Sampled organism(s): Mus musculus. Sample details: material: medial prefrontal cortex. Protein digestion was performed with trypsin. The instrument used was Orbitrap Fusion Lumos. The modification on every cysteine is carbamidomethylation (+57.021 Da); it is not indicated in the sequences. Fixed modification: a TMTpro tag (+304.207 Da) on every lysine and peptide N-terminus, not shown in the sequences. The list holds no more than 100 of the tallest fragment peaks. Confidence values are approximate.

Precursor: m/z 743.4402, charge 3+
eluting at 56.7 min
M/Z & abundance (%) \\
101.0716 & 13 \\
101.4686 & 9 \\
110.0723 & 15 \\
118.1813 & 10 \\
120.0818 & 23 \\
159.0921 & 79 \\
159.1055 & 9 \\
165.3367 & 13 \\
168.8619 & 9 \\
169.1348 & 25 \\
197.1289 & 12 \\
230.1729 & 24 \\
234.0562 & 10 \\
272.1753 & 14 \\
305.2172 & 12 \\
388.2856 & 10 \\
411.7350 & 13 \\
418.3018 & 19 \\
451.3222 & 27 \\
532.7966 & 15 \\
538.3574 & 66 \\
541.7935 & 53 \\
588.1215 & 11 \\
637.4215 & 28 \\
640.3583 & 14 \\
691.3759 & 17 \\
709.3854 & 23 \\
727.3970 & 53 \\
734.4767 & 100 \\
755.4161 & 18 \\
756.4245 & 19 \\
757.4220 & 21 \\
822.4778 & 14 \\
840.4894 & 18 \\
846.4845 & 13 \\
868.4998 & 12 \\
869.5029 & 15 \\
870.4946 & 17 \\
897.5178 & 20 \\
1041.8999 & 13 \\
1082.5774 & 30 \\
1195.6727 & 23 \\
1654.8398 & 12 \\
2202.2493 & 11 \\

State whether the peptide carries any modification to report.
No.

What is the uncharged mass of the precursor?
With 1.00728 as the proton mass, (m/z − 1.00728) × 3 = 2227.299 Da.

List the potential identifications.
STFSLGQGLWLPVSK
Conf.: 99%

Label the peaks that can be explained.
101.0716 → immonium Q
120.0818 → immonium F
159.0921 → immonium W
169.1348 → int PV-CO
197.1289 → int PV
305.2172 → whole tag
451.3222 → y1
538.3574 → y2
637.4215 → y3
640.3583 → b3
709.3854 → b4-H2O
727.3970 → b4
734.4767 → y4
822.4778 → b5-H2O
840.4894 → b5
868.4998 → y13^2
897.5178 → b6
1082.5774 → b8
1195.6727 → b9

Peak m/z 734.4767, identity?
Peak at m/z 734.4767, assigned y4: the last 4 residues (PVSK), charge 1+.

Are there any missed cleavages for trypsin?
None.